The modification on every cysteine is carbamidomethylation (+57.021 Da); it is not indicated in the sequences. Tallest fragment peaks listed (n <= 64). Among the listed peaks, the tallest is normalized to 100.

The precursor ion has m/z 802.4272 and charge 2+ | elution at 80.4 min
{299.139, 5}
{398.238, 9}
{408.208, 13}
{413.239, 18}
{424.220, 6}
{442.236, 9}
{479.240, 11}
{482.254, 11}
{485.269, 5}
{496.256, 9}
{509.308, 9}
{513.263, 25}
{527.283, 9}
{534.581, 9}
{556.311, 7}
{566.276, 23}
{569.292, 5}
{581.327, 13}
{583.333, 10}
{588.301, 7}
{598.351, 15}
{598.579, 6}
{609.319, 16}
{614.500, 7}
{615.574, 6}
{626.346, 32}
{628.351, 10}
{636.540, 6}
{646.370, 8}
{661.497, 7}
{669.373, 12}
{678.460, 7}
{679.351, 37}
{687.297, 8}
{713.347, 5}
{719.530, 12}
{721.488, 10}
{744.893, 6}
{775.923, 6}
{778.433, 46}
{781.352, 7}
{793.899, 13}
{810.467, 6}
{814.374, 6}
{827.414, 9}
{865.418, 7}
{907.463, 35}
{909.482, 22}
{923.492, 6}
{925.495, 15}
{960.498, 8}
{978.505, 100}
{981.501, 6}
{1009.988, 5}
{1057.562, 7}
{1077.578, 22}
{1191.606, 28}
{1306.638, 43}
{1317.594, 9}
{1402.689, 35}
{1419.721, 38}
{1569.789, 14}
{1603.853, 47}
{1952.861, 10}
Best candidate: AILDNVAEVLSASSSK
How sure: 99%
Other contenders: none
Molecular formula: C68H118N18O26; Theoretical neutral mass: 1602.8465 Da; Mass error: -4.1 ppm; Intensity explained: 62%; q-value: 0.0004; Observed mass: 1602.840 Da; Order taken from the database: A1-I2, S13-K16
Peaks accounted for: 408.208 -> y4, 413.239 -> b4, 479.240 -> y5, 527.283 -> b5, 566.276 -> y6, 598.351 -> a6, 609.319 -> b6-NH3, 626.346 -> b6, 679.351 -> y7, 778.433 -> y8, 793.899 -> p-NH3²⁺, 907.463 -> y9, 925.495 -> b9, 960.498 -> y10-H2O, 978.505 -> y10, 1077.578 -> y11, 1191.606 -> y12, 1306.638 -> y13, 1402.689 -> y14-NH3, 1419.721 -> y14, 1603.853 -> p

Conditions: Peptides were produced with trypsin as the protease. The measurements were made on timsTOF Pro.